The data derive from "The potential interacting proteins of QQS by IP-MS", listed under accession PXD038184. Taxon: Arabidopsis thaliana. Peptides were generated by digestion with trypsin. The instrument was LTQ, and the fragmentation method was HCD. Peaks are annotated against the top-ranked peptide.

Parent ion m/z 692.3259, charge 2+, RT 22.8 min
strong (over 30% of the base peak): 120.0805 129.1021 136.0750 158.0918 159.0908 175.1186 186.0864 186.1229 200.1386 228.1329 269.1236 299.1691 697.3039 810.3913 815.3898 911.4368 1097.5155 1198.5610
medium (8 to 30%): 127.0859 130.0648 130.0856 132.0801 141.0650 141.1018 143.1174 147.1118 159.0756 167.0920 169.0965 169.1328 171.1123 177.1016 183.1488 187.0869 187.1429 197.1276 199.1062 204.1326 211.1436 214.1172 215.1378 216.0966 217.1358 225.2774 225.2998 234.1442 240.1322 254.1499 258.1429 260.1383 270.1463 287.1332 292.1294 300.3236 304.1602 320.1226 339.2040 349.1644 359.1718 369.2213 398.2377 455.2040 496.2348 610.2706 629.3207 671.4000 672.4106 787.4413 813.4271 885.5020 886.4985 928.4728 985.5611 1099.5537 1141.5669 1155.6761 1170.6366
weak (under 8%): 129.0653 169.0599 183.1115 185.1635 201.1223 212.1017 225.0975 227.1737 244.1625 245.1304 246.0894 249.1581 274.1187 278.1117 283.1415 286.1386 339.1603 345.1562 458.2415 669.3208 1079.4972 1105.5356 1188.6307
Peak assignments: 175.1186 y1 +R | 349.1644 y2 +C(+71.04) | 496.2348 y3 +F | 610.2706 y4 +N | 697.3039 y5 +S | 810.3913 y6 +L | 911.4368 y7 +T | 1097.5155 y8 +W | 1198.5610 y9 +T | 186.0864 b2 +NA | 287.1332 b3 +T | 1079.4972 y8-H2O | 169.0599 b2-NH3 | 269.1236 b3-H2O | 455.2040 b4-H2O | 158.0918 a2 | 359.1718 ATW internal | 120.0805 F immonium | 159.0908 W immonium
Candidate sequences:
#1 NATWTLSNFC(+71.04)R [0.75]
Observed mass: 1382.637 Da